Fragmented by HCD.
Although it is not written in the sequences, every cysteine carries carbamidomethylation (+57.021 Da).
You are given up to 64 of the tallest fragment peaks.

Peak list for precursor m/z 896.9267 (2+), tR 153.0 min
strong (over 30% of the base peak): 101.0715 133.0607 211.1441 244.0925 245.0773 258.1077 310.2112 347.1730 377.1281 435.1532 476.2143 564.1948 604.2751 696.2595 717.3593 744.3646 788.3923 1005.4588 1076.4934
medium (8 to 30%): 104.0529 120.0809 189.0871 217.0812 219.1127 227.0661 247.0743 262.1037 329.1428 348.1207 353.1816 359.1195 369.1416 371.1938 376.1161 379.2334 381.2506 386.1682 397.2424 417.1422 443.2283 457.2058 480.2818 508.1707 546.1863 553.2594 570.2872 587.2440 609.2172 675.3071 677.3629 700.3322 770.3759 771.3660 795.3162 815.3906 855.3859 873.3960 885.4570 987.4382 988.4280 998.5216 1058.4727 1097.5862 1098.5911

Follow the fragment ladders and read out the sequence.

Precursor m/z = 896.9267, charge = 2+, neutral mass = 1791.839 Da.

y ladder, read from the C-terminal end, beginning with water plus a proton (19.018):
y1 133.0607: +114.0429 = N
y2 262.1037: +129.0430 = E
y3 377.1281: +115.0244 = D
y4 508.1707: +131.0426 = M
y5 609.2172: +101.0465 = T
y6 696.2595: +87.0423 = S
y7 795.3162: +99.0567 = V
y9 1005.4588: +210.1426 = possibly L/I + P (order not shown)
y10 1076.4934: +71.0346 = A
MH+ - last y ion: 716.35 = a gap, not read here

b series (read from the N-terminus; start 1.007, a proton):
b2 219.1127: +218.1054 = possibly A + F (order not shown)
b3 347.1730: +128.0603 = Q
b4 476.2143: +129.0413 = E
b5 604.2751: +128.0608 = Q
b6 717.3593: +113.0842 = L/I
b7 788.3923: +71.0330 = A
b8 885.4570: +97.0647 = P
b9 998.5216: +113.0646 = L/I
b10 1097.5862: +99.0646 = V

These steps get as far as [218.1054 Da]QEQLAPLVSTMDEN, leaving the gaps open. Read L as L or I.

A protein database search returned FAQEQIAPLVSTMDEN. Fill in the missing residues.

FA accounts for the 218.1054 gap (calc. 218.106).
Whole peptide: calculated 1791.835 Da, measured 1791.839.

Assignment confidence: very high
Identified fragments: y1 133.0607, y2 262.1037, y3 377.1281, y4 508.1707, y5 609.2172, y6 696.2595, y7 795.3162, y9 1005.4588, y10 1076.4934, b2 219.1127, b3 347.1730, b4 476.2143, b5 604.2751, b6 717.3593, b7 788.3923, b8 885.4570, b9 998.5216, b10 1097.5862, y2-18 244.0925, y2-17 245.0773, y3-18 359.1195, y9-18 987.4382, y9-17 988.4280, y10-18 1058.4727, b5-17 587.2440, b6-17 700.3322, b7-18 770.3759, b7-17 771.3660, ST internal 189.0871, PL internal 211.1441, MD internal 247.0743, QE internal 258.1077, PLV internal 310.2112, AQE internal 329.1428, TMD internal 348.1207, EQI-18 internal 353.1816, EQI internal 371.1938, MDE internal 376.1161, APLV internal 381.2506, QEQ internal 386.1682, PLVS internal 397.2424, STMD internal 435.1532, AQEQ internal 457.2058, Q immonium 101.0715, M immonium 104.0529, F immonium 120.0809